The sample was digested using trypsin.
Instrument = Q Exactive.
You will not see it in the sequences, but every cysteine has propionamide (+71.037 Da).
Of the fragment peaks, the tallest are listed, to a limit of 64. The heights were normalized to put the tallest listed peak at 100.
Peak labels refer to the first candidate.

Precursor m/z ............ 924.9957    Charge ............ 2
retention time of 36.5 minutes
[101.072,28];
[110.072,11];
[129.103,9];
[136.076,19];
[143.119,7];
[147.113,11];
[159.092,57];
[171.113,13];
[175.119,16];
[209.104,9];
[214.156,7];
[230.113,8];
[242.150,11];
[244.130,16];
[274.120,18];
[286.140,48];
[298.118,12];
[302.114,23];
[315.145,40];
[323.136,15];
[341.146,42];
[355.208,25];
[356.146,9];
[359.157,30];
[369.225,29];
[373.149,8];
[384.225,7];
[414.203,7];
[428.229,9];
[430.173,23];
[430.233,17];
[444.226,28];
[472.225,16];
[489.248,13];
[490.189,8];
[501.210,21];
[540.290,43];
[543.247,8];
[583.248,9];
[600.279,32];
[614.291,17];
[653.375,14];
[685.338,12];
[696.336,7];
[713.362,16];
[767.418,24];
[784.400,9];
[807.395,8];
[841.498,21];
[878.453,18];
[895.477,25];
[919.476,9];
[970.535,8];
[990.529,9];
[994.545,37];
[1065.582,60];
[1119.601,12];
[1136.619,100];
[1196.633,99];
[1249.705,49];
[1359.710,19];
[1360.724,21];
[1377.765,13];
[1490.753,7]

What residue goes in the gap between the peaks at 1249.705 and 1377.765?
The difference is 128.060, which corresponds to glutamine (Q), residue mass 128.059.

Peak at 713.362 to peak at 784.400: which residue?
The two peaks differ by 71.038; this matches alanine (A), residue mass 71.037.

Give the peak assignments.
[(147.113, "y1"), (355.208, "y3"), (540.290, "y5"), (653.375, "y6"), (767.418, "y7"), (895.477, "y8"), (994.545, "y9"), (1065.582, "y10"), (1136.619, "y11"), (1249.705, "y12"), (1377.765, "y13"), (171.113, "b2"), (286.140, "b3"), (472.225, "b4"), (600.279, "b5"), (713.362, "b6"), (784.400, "b7"), (129.103, "y1-H2O"), (878.453, "y8-NH3"), (1119.601, "y11-NH3"), (1360.724, "y13-NH3"), (583.248, "b5-NH3"), (696.336, "b6-NH3"), (143.119, "a2"), (444.226, "a4"), (209.104, "internal HA"), (214.156, "internal QI-CO"), (242.150, "internal QI"), (274.120, "internal DW-CO"), (302.114, "internal DW"), (315.145, "internal WQ"), (373.149, "internal ADW"), (384.225, "internal QIAA"), (428.229, "internal WQI"), (430.173, "internal DWQ"), (501.210, "internal ADWQ"), (101.072, "Imm-Q"), (110.072, "Imm-H"), (159.092, "Imm-W")]

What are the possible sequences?
VADWQIAAVQNIGQHAK (99%)
Probable second peptide in the scan: ETQMYPEEPVYLPPR (2+), giving y1 175.119, b3 359.157, y3 369.225, y7 841.498, y8 970.535, y10 1196.633